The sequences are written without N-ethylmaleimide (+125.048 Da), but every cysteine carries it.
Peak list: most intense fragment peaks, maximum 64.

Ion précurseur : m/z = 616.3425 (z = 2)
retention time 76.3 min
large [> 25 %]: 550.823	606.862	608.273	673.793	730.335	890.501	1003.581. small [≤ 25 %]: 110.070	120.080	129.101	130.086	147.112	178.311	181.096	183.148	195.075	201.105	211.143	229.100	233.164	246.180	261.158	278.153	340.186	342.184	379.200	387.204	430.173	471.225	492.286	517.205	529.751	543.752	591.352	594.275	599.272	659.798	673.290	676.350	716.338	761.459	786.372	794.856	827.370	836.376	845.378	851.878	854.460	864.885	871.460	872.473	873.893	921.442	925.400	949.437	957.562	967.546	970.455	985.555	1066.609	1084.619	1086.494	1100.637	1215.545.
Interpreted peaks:
129.101  y(1)-H2O
130.086  y(1)-NH3
147.112  y(1)
201.105  a(2)
229.100  b(2)
278.153  y(2)
340.186  PIE internal
342.184  b(3)
379.200  y(3)
471.225  b(4)
492.286  y(4)
550.823  y(10) 2+
591.352  y(5)
761.459  y(7)
890.501  y(8)
1003.581  y(9)
1100.637  y(10)
What it could be:
1. MPIEGIVLTMK, very strong
Matched intensity: 30%
Backbone bonds with an ion: 9 of 10
Observed mass: 1230.670 Da

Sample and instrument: The study covers Yarrowia lipolytica and Rhodotorula toruloides. Conditions of this sample: strain: IFO0880; material: cells; method: label-free data-dependent acquisition, Orbitrap Fusion Lumos. Enzyme used for proteolysis: trypsin. Precursor fragmentation: HCD.